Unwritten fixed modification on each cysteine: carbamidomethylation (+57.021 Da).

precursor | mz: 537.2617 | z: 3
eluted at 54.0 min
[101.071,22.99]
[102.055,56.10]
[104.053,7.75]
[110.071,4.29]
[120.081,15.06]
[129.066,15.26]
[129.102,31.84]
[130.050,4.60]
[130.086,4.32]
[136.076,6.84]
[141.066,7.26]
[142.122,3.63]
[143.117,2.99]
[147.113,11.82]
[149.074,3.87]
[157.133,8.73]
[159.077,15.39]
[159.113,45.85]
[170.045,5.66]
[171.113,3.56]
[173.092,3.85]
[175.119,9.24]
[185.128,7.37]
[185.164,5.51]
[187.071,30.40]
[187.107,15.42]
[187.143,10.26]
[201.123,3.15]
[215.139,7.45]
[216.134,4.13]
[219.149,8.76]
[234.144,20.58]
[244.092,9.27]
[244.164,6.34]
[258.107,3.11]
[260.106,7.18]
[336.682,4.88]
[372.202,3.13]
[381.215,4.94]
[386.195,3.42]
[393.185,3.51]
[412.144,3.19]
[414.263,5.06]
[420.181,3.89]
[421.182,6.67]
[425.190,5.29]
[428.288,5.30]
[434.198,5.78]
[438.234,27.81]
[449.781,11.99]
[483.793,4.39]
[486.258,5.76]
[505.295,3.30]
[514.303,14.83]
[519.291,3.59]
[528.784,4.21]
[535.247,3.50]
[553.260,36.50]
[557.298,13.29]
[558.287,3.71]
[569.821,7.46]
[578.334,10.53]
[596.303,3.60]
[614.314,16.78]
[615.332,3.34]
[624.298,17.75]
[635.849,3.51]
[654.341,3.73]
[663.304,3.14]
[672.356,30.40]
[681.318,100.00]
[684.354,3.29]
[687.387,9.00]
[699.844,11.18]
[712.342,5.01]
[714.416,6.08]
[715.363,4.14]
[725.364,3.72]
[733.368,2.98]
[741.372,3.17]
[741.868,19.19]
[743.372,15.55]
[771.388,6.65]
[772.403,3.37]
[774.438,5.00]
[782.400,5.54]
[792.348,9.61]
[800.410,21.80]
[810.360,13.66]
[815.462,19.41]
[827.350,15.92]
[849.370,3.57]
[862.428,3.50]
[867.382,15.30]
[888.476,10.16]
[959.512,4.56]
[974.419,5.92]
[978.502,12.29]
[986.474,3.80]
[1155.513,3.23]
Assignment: SVKIEDAGEGADGFSK
Conf.: 0.99
Could also be: none
Monoisotopic mass: 1608.7631 Da; Precursor neutral mass: 1608.763 Da
Assigned peaks:
  101.071 AG-CO internal
  102.055 immonium E
  120.081 immonium F
  129.066 AG internal
  129.102 y1-H2O
  130.086 y1-NH3
  147.113 y1
  159.077 DA-CO internal
  159.113 a2
  187.071 DA internal
  187.107 b2
  216.134 y2-H2O
  234.144 y2
  244.092 DAG internal
  258.107 AGE internal
  336.682 b6^2
  372.202 b7^2
  381.215 y3
  425.190 y9-H2O^2
  428.288 b4
  434.198 y9^2
  438.234 y4
  486.258 KIED internal
  535.247 y5-H2O
  553.260 y5
  624.298 y6
  654.341 b6-H2O
  663.304 y7-H2O
  672.356 b6
  681.318 y7
  712.342 y14^2
  782.400 b8-H2O
  792.348 y8-H2O
  800.410 b8
  810.360 y8
  849.370 y9-H2O
  867.382 y9
  986.474 b10
  1155.513 b12-NH3

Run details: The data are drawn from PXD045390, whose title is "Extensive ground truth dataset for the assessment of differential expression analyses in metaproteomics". The proteins had been digested by trypsin. Recorded with HCD fragmentation (instrument: Orbitrap Exploris 480).